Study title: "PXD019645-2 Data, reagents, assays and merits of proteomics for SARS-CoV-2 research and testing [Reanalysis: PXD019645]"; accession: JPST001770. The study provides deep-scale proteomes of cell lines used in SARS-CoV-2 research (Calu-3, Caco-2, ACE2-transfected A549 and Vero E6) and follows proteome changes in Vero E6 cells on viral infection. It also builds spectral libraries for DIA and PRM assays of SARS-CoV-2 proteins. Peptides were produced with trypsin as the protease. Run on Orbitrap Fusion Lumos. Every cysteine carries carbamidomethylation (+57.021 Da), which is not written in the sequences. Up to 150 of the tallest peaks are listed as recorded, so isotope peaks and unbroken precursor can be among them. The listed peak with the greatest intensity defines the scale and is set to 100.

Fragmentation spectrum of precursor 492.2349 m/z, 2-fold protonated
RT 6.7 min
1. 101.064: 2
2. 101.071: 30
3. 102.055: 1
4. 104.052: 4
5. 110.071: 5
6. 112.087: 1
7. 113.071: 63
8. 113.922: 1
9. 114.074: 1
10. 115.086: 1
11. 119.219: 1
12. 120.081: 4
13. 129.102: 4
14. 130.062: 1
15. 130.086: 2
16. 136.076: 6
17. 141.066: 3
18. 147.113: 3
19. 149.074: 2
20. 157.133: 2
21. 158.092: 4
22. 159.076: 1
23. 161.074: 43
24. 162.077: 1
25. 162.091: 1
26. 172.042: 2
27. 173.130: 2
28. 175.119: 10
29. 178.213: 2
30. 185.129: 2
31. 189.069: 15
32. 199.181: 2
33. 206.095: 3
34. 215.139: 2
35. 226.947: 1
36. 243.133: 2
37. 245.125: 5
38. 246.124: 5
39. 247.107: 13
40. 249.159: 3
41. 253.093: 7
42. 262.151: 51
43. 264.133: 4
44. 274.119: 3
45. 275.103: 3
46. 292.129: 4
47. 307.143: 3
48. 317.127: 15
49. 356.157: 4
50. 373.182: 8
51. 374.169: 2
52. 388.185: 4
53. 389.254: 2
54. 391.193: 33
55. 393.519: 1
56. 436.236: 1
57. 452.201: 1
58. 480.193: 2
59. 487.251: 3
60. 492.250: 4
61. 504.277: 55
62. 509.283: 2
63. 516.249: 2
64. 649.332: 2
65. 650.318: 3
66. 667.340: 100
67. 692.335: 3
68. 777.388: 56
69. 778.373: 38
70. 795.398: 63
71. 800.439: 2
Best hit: GMQYLESR, probability 99%
Formula: C41H66N12O14S; Calculated mass: 982.4542 Da; Error: +1.0 ppm; Bond coverage: 6 of 7; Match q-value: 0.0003; Observed mass: 982.455 Da; Order taken from the database: G1-M2
Peak identities:
ion	m/z
y5	667.34
y6	795.40
y6-H2O	777.39
y4	504.28
y2	262.15
a2	161.07
y6-NH3	778.37
y3	391.19
Q immonium	101.07
b2	189.07
b3	317.13
y1	175.12
y3-H2O	373.18
Y immonium	136.08
y2-NH3	245.13
int(QY-CO)	264.13
M immonium	104.05
y1-NH3	158.09
int(QY)	292.13
y5-NH3	650.32
y4-NH3	487.25
int(LE)	243.13
y5-H2O	649.33
y3-NH3	374.17
b4	480.19
int(LE-CO)	215.14
E immonium	102.06
R-NH3 immonium	112.09
a2+i	162.08